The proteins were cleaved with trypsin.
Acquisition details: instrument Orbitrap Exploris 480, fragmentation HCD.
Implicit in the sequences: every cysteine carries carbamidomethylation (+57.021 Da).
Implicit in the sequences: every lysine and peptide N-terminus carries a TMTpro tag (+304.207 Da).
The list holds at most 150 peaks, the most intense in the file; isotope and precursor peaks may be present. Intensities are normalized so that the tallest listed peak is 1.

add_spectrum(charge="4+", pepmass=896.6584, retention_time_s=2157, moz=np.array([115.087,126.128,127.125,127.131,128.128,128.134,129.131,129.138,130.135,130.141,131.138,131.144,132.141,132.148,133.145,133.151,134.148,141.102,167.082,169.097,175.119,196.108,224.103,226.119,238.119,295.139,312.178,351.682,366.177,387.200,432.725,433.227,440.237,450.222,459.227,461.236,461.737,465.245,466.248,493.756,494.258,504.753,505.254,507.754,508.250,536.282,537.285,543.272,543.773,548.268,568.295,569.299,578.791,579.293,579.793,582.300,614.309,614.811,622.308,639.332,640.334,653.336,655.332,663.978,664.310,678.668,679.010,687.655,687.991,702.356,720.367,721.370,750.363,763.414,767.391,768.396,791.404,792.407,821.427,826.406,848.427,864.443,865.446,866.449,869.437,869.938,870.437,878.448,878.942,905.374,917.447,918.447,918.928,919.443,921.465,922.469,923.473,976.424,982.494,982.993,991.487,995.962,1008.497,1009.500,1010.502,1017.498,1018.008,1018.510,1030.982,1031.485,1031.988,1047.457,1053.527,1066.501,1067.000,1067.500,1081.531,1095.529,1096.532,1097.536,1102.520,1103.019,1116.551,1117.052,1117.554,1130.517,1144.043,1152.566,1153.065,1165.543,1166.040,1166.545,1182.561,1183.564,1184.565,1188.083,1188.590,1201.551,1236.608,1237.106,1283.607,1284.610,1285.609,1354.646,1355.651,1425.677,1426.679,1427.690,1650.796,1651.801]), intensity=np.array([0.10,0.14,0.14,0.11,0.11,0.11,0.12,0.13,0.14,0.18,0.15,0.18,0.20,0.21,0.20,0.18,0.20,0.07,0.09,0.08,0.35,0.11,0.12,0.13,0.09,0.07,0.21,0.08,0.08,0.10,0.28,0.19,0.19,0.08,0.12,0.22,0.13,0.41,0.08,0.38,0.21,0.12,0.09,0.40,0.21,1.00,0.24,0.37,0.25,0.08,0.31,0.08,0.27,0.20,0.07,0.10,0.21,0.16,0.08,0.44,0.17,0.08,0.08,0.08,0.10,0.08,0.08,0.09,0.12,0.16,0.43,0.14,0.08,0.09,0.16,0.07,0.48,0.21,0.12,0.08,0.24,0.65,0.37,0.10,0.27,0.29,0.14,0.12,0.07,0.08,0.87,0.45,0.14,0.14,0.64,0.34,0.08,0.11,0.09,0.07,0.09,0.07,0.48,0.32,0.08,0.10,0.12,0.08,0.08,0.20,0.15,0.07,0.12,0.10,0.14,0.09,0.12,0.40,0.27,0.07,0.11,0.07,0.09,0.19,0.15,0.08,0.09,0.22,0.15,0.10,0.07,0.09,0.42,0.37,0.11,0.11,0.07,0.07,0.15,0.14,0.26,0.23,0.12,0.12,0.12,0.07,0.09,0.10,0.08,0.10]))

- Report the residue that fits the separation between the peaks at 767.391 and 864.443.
  A gap of 97.052 fits proline (P), residue mass 97.053.

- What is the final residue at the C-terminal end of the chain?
  It is arginine (R).

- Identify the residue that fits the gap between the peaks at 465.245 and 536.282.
  A difference of 71.037 is observed; it matches alanine (A), residue mass 71.037.

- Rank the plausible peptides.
  #1 CAPSAGS(+79.97)PAAAVGRES(+79.97)PGAAATSSSGPQAQQHR, 99%

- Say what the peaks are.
  b2 at 536.282, b7-H3PO4 at 917.447, y7 at 864.443, y8 at 921.465, b5 at 791.404, y9 at 1008.497, b7-H3PO4 M+1 at 918.447, y5 at 639.332, b4 at 720.367, y11 at 1182.561, b1 at 465.245, y10 at 1095.529, y11 M+1 at 1183.564, y7 M+1 at 865.446, y1 at 175.119, y8 M+1 at 922.469, y9 M+1 at 1009.500, y4 at 568.295, y7²⁺ at 432.725, y10 M+1 at 1096.532, y12 at 1283.607, b6 at 848.427, b2 M+1 at 537.285, y12 M+1 at 1284.610, y8²⁺ at 461.236, reporter ion at 132.148, b5 M+1 at 792.407, y2 at 312.178, reporter ion at 134.148, reporter ion at 133.145, y21-H3PO4²⁺ at 1031.485, reporter ion at 132.141, y23-H3PO4²⁺ M+1 at 1117.052, y3 at 440.237, y7²⁺ M+1 at 433.227, reporter ion at 130.141, reporter ion at 133.151, reporter ion at 131.144, y5 M+1 at 640.334, y6 at 767.391, b4-H2O at 702.356, y21-H3PO4²⁺ M+1 at 1031.988, reporter ion at 131.138, y23-H3PO4²⁺ M+2 at 1117.554, b7-H3PO4 M+2 at 919.443, reporter ion at 126.128, b4 M+1 at 721.370, b20-H3PO4²⁺ M+1 at 1067.000, reporter ion at 127.125, reporter ion at 130.135, PQ internal at 226.119, reporter ion at 129.138, y8²⁺ M+1 at 461.737, reporter ion at 129.131, y13 M+1 at 1355.651, y12 M+2 at 1285.609, y9²⁺ at 504.753, y13 at 1354.646, reporter ion at 128.128, reporter ion at 128.134, y11 M+2 at 1184.565, reporter ion at 127.131, b20-H3PO4²⁺ at 1066.501, y23²⁺ at 1165.543, y17 M+1 at 1651.801, y14 M+2 at 1427.690, y7 M+2 at 866.449, y23²⁺ M+2 at 1166.545, y23-H3PO4²⁺ at 1116.551, a5 at 763.414, b20-H3PO4²⁺ M+2 at 1067.500, y14 M+1 at 1426.679, y9²⁺ M+1 at 505.254, y17 at 1650.796, AP internal at 169.097, y4 M+1 at 569.299, b1 M+1 at 466.248, y5-NH3 at 622.308, y10²⁺ at 548.268, y6-NH3 at 750.363, b19-H3PO4²⁺ at 1030.982, y9 M+2 at 1010.502, y8 M+2 at 923.473, y23²⁺ M+1 at 1166.040, y6 M+1 at 768.396, y14 at 1425.677, y10 M+2 at 1097.536, AP-CO internal at 141.102

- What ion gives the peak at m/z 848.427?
  m/z 848.427 = b6; the first 6 residues (CAPSAG), charge 1+.

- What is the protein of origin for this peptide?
  7SK snRNA methylphosphate capping enzyme (MEPCE, Q7L2J0), residues 54 to 86.

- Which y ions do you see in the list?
  y1, y2, y3, y4, y5, y6, y7, y8, y9, y10, y11, y12, y13, y14, y17 and y23.

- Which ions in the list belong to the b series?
  b1, b2, b4, b5 and b6.